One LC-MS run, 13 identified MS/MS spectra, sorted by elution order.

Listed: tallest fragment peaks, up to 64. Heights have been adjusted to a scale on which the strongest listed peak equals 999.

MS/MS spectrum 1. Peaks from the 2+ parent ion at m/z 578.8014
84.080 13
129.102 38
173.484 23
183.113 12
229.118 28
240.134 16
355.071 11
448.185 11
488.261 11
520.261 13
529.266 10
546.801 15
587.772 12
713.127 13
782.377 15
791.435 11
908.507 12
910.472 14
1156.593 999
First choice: TM[Oxidation]EKYLKEV (confidence 0.90)
Molecular formula: C51H85N11O17S
Protein match: Choline kinase alpha (CHKA, P35790)
Precursor neutral mass: 1155.588 Da
Stretches of unproven order: T1-M2, E3-L6
Peaks accounted for: 1156.593 = precursor, 229.118 = y2-H2O, 546.801 = precursor-CH4SO 2+, 782.377 = b6, 910.472 = b7, 84.080 = immonium K-NH3, 520.261 = b8 2+, 908.507 = y7

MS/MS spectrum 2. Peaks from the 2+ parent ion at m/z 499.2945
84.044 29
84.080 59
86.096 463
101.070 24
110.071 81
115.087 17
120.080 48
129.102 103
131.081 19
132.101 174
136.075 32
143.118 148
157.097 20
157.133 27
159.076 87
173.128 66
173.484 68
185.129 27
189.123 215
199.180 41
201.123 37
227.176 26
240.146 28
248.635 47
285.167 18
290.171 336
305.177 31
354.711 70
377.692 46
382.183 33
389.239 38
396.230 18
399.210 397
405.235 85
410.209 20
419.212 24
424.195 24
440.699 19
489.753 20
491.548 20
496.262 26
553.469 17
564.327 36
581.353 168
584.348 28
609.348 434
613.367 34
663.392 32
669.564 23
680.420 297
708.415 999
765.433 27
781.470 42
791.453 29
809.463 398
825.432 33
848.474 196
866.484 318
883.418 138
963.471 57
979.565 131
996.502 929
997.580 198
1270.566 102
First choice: RQNPLVTGI (confidence 0.99)
Molecular formula: C43H76N14O13
Protein match: Solute carrier family 23 member 2 (SLC23A2, Q9UGH3)
Precursor neutral mass: 996.574 Da
Stretches of unproven order: R1-Q2
Peaks accounted for: 708.415 = b6, 86.096 = immonium L/I, 609.348 = b5, 809.463 = b7, 399.210 = b3, 290.171 = y3, 866.484 = b8, 680.420 = a6, 189.123 = y2, 997.580 = precursor, 848.474 = b8-H2O, 132.101 = y1, 581.353 = a5, 159.076 = internal TG, 405.235 = b7 2+, 354.711 = b6 2+, 173.128 = internal VT-CO, 248.635 = b4 2+, 781.470 = a7, 389.239 = y4, 201.123 = internal VT, 382.183 = b3-NH3, 305.177 = b5 2+, 791.453 = b7-H2O, 84.044 = immonium Q-NH3, 496.262 = b4, 101.070 = immonium Q, 131.081 = internal TG-CO, 285.167 = b2, 396.230 = b7-H2O 2+

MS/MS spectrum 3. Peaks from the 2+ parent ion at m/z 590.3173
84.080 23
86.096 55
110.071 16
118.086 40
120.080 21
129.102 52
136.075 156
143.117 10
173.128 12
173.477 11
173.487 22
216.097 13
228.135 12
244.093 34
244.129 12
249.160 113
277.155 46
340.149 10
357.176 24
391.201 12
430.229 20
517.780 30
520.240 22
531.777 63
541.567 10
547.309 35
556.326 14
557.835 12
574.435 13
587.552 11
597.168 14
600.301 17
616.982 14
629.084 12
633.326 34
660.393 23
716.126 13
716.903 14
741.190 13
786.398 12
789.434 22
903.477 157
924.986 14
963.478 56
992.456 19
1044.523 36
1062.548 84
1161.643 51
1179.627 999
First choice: YLNEIKDSVV (confidence 0.99)
Molecular formula: C53H86N12O18
Protein match: Elongation factor 2 (EEF2, P13639)
Precursor neutral mass: 1178.620 Da
Stretches of unproven order: Y1-L2, K6-S8
Peaks accounted for: 1179.627 = precursor, 903.477 = y8, 136.075 = immonium Y, 249.160 = a2, 1062.548 = b9, 531.777 = b9 2+, 963.478 = b8, 86.096 = immonium L/I, 277.155 = b2, 118.086 = y1, 547.309 = y5, 633.326 = b5, 357.176 = internal LNE, 660.393 = y6, 84.080 = immonium K-NH3, 520.240 = b4, 789.434 = y7, 430.229 = internal KDSV, 391.201 = b3

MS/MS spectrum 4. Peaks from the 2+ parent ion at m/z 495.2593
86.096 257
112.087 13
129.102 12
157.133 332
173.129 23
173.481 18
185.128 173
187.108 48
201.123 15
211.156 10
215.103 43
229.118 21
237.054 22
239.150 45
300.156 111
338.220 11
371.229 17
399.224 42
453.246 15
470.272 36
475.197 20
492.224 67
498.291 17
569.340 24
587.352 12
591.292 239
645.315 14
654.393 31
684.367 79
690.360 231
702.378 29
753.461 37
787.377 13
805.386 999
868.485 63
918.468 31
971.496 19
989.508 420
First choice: ALDVVRVDC (confidence 0.99)
Molecular formula: C41H72N12O14S
Protein match: Transmembrane protein 132A (TMEM132A, Q24JP5)
Precursor neutral mass: 988.504 Da
Stretches of unproven order: none
Peaks accounted for: 805.386 = y7, 989.508 = precursor, 157.133 = a2, 86.096 = immonium L/I, 591.292 = y5, 690.360 = y6, 185.128 = b2, 300.156 = b3, 492.224 = y4, 868.485 = b8, 187.108 = internal DV-CO, 215.103 = internal DV, 399.224 = b4, 753.461 = b7, 470.272 = internal DVVR, 918.468 = y8, 654.393 = b6, 237.054 = y2, 229.118 = internal LD, 475.197 = y4-NH3, 498.291 = b5, 371.229 = a4, 201.123 = internal LD-CO, 787.377 = y7-H2O, 112.087 = immonium R-NH3

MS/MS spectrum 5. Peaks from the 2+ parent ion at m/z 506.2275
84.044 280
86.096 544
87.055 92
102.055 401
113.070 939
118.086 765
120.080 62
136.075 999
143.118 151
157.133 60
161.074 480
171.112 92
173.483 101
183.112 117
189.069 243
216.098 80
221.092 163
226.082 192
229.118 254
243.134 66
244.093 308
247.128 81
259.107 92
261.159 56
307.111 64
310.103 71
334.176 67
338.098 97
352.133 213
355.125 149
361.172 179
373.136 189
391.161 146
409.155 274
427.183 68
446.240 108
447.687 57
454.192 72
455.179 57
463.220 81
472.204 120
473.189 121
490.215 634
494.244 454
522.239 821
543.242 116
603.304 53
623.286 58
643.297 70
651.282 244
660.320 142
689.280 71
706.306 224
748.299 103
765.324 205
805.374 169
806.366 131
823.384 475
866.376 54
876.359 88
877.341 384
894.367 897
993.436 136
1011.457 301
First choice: GMYGIENEV (confidence 0.99)
Molecular formula: C43H66N10O16S
Protein match: L-lactate dehydrogenase B chain (LDHB, P07195)
Precursor neutral mass: 1010.440 Da
Stretches of unproven order: G1-M2
Peaks accounted for: 136.075 = immonium Y, 894.367 = b8, 522.239 = b5, 118.086 = y1, 490.215 = y4, 86.096 = immonium L/I, 161.074 = a2, 823.384 = y7, 494.244 = a5, 102.055 = immonium E, 877.341 = b8-NH3, 244.093 = internal EN, 84.044 = immonium E-H2O, 409.155 = b4, 229.118 = y2-H2O, 651.282 = b6, 189.069 = b2, 352.133 = b3, 765.324 = b7, 226.082 = internal EN-H2O, 373.136 = internal ENE, 361.172 = y3, 805.374 = y7-H2O, 221.092 = internal YG, 143.118 = internal GI-CO, 355.125 = internal ENE-H2O, 660.320 = y6, 473.189 = y4-NH3, 472.204 = y4-H2O, 748.299 = b7-NH3, 87.055 = immonium N, 171.112 = internal GI, 876.359 = b8-H2O, 463.220 = internal YGIE, 247.128 = y2, 216.098 = internal EN-CO, 643.297 = y6-NH3, 334.176 = internal YGI, 243.134 = internal IE, 623.286 = a6, 866.376 = a8, 603.304 = y5

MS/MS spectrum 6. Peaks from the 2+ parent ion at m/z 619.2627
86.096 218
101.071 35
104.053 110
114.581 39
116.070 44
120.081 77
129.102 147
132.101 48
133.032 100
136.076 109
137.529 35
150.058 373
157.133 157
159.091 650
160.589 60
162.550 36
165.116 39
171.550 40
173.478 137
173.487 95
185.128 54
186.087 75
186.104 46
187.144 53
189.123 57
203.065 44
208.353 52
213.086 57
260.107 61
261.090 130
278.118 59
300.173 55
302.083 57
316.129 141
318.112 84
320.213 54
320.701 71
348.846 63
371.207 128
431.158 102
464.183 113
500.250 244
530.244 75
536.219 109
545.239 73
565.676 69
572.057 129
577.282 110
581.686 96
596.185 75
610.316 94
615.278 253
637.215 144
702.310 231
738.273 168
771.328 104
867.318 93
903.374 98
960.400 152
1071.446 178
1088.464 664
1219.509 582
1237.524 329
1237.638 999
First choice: ALWEDSSNGQM (confidence 0.99)
Molecular formula: C51H76N14O20S
Protein match: DNA (cytosine-5)-methyltransferase 1 (DNMT1, P26358)
Precursor neutral mass: 1236.511 Da
Stretches of unproven order: A1-L2, S7-N8
Peaks accounted for: 1088.464 = b10, 159.091 = immonium W, 150.058 = y1, 615.278 = b5, 500.250 = b4, 702.310 = b6, 86.096 = immonium L/I, 1071.446 = b10-NH3, 738.273 = y7, 157.133 = a2, 960.400 = b9, 316.129 = internal WE, 261.090 = y2-NH3, 371.207 = b3, 104.053 = immonium M, 536.219 = y5, 771.328 = b7-H2O, 431.158 = internal WED, 903.374 = b8, 867.318 = y8, 318.112 = y3-NH3, 186.087 = internal GQ, 260.107 = y2-H2O, 278.118 = y2, 300.173 = internal LW, 185.128 = b2, 203.065 = internal DS, 101.071 = immonium Q

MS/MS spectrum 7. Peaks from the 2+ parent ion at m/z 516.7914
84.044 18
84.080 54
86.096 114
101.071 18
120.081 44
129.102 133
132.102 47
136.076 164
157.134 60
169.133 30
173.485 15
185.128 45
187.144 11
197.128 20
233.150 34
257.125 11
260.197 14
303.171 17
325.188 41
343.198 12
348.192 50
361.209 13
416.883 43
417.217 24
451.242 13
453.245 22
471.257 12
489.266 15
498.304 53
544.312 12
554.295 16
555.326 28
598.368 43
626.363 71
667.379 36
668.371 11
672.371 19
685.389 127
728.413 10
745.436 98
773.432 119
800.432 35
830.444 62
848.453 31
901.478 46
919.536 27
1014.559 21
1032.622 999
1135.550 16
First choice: ALYPVQQTI (confidence 0.99)
Molecular formula: C48H77N11O14
Protein match: E3 ubiquitin-protein ligase SHPRH (SHPRH, Q149N8)
Precursor neutral mass: 1031.568 Da
Stretches of unproven order: A1-L2, P4-V5
Peaks accounted for: 136.076 = immonium Y, 685.389 = y6, 86.096 = immonium L/I, 830.444 = y7-H2O, 157.134 = a2, 348.192 = b3, 132.102 = y1, 901.478 = b8, 185.128 = b2, 325.188 = internal PVQ, 667.379 = y6-H2O, 800.432 = b7, 233.150 = y2, 848.453 = y7, 453.245 = internal PVQQ, 672.371 = b6, 101.071 = immonium Q, 84.044 = immonium Q-NH3, 554.295 = internal PVQQT, 489.266 = y4, 361.209 = y3, 471.257 = y4-H2O, 343.198 = y3-H2O, 544.312 = b5
Apparently also in the isolation window: RLLDGAFKL (2+, m/z 516.82): 260.197 = y2, 498.304 = b4, 555.326 = b5, 626.363 = b6, 773.432 = b7

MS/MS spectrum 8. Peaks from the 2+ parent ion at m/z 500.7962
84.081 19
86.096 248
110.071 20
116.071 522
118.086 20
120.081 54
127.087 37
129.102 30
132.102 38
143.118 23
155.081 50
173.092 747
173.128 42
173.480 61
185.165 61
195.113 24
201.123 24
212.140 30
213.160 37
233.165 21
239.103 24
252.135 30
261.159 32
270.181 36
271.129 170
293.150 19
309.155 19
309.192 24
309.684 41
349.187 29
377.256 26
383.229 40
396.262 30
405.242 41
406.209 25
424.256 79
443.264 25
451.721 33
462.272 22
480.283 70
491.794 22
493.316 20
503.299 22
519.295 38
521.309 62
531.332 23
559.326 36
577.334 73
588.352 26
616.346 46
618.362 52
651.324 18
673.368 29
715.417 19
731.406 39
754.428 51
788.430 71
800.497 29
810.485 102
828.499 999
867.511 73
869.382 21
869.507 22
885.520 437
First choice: VLGPGPPPLGP (confidence 0.99)
Molecular formula: C48H77N11O12
Protein match: Probable palmitoyltransferase ZDHHC24 (ZDHHC24, Q6UX98)
Precursor neutral mass: 999.578 Da
Stretches of unproven order: V1-L2, P4-G5
Peaks accounted for: 828.499 = b9, 173.092 = y2, 116.071 = y1, 885.520 = b10, 86.096 = immonium L/I, 810.485 = b9-H2O, 424.256 = b5, 867.511 = b10-H2O, 577.334 = y6, 788.430 = y9, 480.283 = y5, 521.309 = b6, 185.165 = a2, 618.362 = b7, 155.081 = y2-H2O, 383.229 = y4, 731.406 = y8, 213.160 = b2, 559.326 = internal PGPPPL, 270.181 = b3, 252.135 = internal PGP, 396.262 = a5, 349.187 = internal PGPP, 195.113 = internal PP, 491.794 = precursor-H2O 2+, 462.272 = internal PPPLG, 503.299 = b6-H2O, 493.316 = a6, 309.155 = internal GPGP, 715.417 = b8

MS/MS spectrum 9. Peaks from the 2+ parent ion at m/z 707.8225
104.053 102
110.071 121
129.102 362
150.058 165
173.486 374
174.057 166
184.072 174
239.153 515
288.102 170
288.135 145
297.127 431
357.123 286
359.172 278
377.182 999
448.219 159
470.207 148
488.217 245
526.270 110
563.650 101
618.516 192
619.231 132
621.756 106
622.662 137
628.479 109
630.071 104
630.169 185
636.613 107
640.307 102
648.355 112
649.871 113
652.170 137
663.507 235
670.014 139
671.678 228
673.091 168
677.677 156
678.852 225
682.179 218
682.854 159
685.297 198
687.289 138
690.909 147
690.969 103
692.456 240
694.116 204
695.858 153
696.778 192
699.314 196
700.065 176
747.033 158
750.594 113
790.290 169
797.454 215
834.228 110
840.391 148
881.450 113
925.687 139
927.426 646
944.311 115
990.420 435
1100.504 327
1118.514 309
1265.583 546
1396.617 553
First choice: [Acetyl]-MNSLSEANTKFM (confidence 0.99)
Molecular formula: C59H95N15O21S2
Precursor neutral mass: 1413.630 Da
Stretches of unproven order: S3-L4, E6-A7
Peaks accounted for: 927.426 = y8, 1265.583 = b11, 990.420 = b9, 297.127 = y2, 1100.504 = b10-H2O, 1118.514 = b10, 357.123 = b3-H2O, 488.217 = b4, 699.314 = precursor-NH3 2+, 288.102 = b2, 174.057 = b1, 150.058 = y1, 470.207 = b4-H2O, 840.391 = y7, 526.270 = y4, 640.307 = y5, 104.053 = immonium M

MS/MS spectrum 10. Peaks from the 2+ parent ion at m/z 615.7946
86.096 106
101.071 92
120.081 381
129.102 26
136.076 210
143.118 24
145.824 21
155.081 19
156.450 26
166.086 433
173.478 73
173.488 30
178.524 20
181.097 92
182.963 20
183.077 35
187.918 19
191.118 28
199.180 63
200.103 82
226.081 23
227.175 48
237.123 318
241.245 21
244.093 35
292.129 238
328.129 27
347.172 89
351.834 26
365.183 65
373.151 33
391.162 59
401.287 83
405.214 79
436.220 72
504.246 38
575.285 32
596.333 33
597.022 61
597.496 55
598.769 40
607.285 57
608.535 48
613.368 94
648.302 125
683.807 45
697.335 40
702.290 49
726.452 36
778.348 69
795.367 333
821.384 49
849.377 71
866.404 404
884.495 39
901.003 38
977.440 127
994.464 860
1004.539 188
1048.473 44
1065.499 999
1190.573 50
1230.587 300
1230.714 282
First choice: YQIENFAQAF (confidence 0.99)
Molecular formula: C58H79N13O17
Protein match: Zinc finger protein 281 (ZNF281, Q9Y2X9)
Precursor neutral mass: 1229.575 Da
Stretches of unproven order: Y1-Q2
Peaks accounted for: 1065.499 = b9, 994.464 = b8, 166.086 = y1, 866.404 = b7, 120.081 = immonium F, 795.367 = b6, 237.123 = y2, 1230.587 = precursor, 292.129 = b2, 136.076 = immonium Y, 977.440 = b8-NH3, 648.302 = b5, 86.096 = immonium L/I, 101.071 = immonium Q, 347.172 = y3-H2O, 200.103 = internal AQ, 405.214 = b3, 436.220 = y4, 849.377 = b7-NH3, 778.348 = b6-NH3, 365.183 = y3, 391.162 = internal ENF, 607.285 = precursor-NH3 2+, 1048.473 = b9-NH3, 697.335 = y6, 504.246 = internal IENF, 244.093 = internal EN, 373.151 = internal ENF-H2O, 226.081 = internal EN-H2O

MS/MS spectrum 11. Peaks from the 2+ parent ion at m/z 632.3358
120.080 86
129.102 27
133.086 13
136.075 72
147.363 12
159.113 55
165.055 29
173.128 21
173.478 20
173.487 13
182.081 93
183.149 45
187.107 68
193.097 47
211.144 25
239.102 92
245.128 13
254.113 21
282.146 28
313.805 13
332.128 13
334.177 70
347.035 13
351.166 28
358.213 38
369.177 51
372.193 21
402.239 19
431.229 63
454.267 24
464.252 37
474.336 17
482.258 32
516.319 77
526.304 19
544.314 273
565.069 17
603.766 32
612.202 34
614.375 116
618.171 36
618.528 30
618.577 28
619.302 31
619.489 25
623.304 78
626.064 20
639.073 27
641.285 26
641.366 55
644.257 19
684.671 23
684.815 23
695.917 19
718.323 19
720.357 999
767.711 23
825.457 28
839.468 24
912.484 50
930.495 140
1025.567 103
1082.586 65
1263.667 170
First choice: SVFPLPPSSIGY (confidence 0.99)
Molecular formula: C61H90N12O17
Protein match: Zinc finger protein 703 (ZNF703, Q9H7S9)
Precursor neutral mass: 1262.657 Da
Stretches of unproven order: S1-V2, P7-S8
Peaks accounted for: 720.357 = y7, 544.314 = b5, 1263.667 = precursor, 930.495 = y9, 1025.567 = b10, 182.081 = y1, 239.102 = y2, 120.080 = immonium F, 623.304 = y6, 516.319 = a5, 136.075 = immonium Y, 334.177 = b3, 187.107 = b2, 1082.586 = b11, 431.229 = b4, 641.366 = b6, 159.113 = a2, 369.177 = internal PPSS, 912.484 = b9, 183.149 = internal PL-CO, 358.213 = internal FPL, 482.258 = internal PPSSI, 825.457 = b8, 282.146 = internal PPS, 211.144 = internal PL, 526.304 = b5-H2O, 245.128 = internal FP

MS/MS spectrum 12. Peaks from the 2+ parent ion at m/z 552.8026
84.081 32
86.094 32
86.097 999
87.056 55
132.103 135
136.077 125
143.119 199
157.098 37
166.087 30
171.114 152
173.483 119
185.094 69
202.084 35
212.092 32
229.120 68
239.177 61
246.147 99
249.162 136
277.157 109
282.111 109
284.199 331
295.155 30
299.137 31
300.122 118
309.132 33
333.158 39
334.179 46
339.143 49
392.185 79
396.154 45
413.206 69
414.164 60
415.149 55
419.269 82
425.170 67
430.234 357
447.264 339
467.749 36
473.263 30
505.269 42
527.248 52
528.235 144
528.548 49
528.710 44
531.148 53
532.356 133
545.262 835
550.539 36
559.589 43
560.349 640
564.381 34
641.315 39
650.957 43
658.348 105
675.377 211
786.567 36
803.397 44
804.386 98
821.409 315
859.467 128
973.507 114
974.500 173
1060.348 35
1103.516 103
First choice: GLIYIDPSNL (confidence 0.99)
Molecular formula: C51H81N11O16
Protein match: E3 ubiquitin-protein ligase UBR5 (UBR5, O95071)
Precursor neutral mass: 1103.591 Da
Stretches of unproven order: G1-L2, P7-S8
Peaks accounted for: 86.097 = immonium L/I, 545.262 = y5, 560.349 = b5, 430.234 = y4, 447.264 = b4, 284.199 = b3, 821.409 = y7, 675.377 = b6, 143.119 = a2, 171.114 = b2, 528.235 = y5-NH3, 249.162 = internal IY-CO, 132.103 = y1, 532.356 = a5, 859.467 = b8, 136.077 = immonium Y, 300.122 = internal DPS, 973.507 = b9, 282.111 = internal DPS-H2O, 277.157 = internal IY, 658.348 = y6, 246.147 = y2, 804.386 = y7-NH3, 419.269 = a4, 392.185 = internal YID, 413.206 = y4-NH3, 185.094 = internal PS, 229.120 = y2-NH3, 414.164 = internal DPSN, 87.056 = immonium N, 527.248 = y5-H2O, 803.397 = y7-H2O, 505.269 = internal IYID, 641.315 = y6-NH3, 157.098 = internal PS-CO, 202.084 = internal SN, 299.137 = internal PSN

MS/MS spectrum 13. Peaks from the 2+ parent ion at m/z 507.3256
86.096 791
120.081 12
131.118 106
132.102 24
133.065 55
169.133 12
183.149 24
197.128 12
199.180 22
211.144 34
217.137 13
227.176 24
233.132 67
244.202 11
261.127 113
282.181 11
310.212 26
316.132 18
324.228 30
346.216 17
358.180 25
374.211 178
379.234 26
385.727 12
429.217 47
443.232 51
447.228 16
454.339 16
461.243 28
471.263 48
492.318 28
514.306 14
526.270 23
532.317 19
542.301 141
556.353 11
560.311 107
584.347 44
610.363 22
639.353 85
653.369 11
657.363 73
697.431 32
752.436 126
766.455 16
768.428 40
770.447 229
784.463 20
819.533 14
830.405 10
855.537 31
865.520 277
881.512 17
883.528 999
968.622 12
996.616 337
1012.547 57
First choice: M[Oxidation]LLSVPLLL-[Amidated] (confidence 0.99)
Molecular formula: C48H88N10O11S
Protein match: Calreticulin (CALR, P27797)
Precursor neutral mass: 1012.637 Da
Stretches of unproven order: M1-L2
Peaks accounted for: 883.528 = b8, 86.096 = immonium L/I, 865.520 = b8-H2O, 770.447 = b7, 374.211 = b3, 542.301 = b5-H2O, 752.436 = b7-H2O, 261.127 = b2, 560.311 = b5, 131.118 = y1, 639.353 = b6-H2O, 657.363 = b6, 233.132 = a2, 443.232 = b4-H2O, 211.144 = internal PL, 855.537 = a8, 324.228 = internal PLL, 461.243 = b4, 310.212 = b3-CH4SO, 183.149 = internal PL-CO, 227.176 = internal LL, 199.180 = internal LL-CO, 532.317 = a5, 346.216 = a3, 454.339 = y4, 819.533 = b8-CH4SO, 197.128 = b2-CH4SO, 244.202 = y2

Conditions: Organism of origin: Homo sapiens. Recorded for this sample: run type: fraction series; strain: SK-N-MC expressing HLA-A*02:01; material: cells; health: Ewing sarcoma; treatment: untreated; extract: HLA class I peptides (bb7.2 immunoprecipitation); fraction: 9. Protease digestion: not performed. Instrument of acquisition: Orbitrap Fusion.